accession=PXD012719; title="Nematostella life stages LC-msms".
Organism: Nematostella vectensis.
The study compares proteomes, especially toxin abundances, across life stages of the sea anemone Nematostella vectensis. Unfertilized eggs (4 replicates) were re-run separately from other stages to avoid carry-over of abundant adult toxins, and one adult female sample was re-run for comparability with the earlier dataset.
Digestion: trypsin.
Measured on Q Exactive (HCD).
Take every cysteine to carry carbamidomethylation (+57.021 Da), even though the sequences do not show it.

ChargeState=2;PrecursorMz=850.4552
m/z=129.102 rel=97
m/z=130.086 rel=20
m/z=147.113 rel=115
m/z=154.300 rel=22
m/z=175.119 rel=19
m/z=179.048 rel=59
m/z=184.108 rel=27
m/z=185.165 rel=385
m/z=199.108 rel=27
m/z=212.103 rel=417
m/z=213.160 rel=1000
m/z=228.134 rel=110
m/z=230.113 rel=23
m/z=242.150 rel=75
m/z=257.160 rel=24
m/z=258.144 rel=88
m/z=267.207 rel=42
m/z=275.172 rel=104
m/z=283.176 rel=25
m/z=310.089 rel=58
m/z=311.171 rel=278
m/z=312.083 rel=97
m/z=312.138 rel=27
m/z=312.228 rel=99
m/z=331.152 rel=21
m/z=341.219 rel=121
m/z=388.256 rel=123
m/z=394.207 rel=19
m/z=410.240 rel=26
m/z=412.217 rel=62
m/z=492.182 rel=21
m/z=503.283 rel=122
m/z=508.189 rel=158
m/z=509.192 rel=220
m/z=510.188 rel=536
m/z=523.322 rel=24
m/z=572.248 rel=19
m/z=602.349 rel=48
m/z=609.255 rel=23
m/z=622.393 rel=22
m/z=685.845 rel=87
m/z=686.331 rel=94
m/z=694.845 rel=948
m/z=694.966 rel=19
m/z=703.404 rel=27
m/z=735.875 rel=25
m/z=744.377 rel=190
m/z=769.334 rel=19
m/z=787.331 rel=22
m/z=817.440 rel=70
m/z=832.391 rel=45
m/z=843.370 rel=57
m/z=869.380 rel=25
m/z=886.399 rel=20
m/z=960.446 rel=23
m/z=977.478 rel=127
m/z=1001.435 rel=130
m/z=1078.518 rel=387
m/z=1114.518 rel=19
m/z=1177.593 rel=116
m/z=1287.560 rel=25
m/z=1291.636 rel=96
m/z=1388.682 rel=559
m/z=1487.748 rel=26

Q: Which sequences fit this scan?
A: IVVPNVTCNTVDIQK
Chance of being right: 99%

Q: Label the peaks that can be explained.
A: 129.102: y1-18 | 130.086: y1-17 | 147.113: y1 | 184.108: int PN-28 | 185.165: a2 | 212.103: int PN | 213.160: b2 | 242.150: int IQ | 257.160: y2-18 | 258.144: y2-17 | 275.172: y2 | 311.171: int VPN | 312.228: b3 | 388.256: y3 | 410.240: int VVPN | 412.217: int PNVT | 503.283: y4 | 523.322: b5 | 572.248: int PNVTC | 602.349: y5 | 622.393: b6 | 685.845: y12-18^2 | 686.331: y12-17^2 | 694.845: y12^2 | 703.404: y6 | 735.875: y13-17^2 | 744.377: y13^2 | 817.440: y7 | 960.446: y8-17 | 977.478: y8 | 1078.518: y9 | 1177.593: y10 | 1291.636: y11 | 1388.682: y12 | 1487.748: y13

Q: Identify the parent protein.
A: Cilia- and flagella-associated protein 52 (NEMVEDRAFT_v1g84810, A7RKM0), residues 373 to 387.

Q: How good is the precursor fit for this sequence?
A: The expected m/z is 850.4560, making the error -0.9 ppm.

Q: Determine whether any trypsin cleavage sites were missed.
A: The peptide contains none.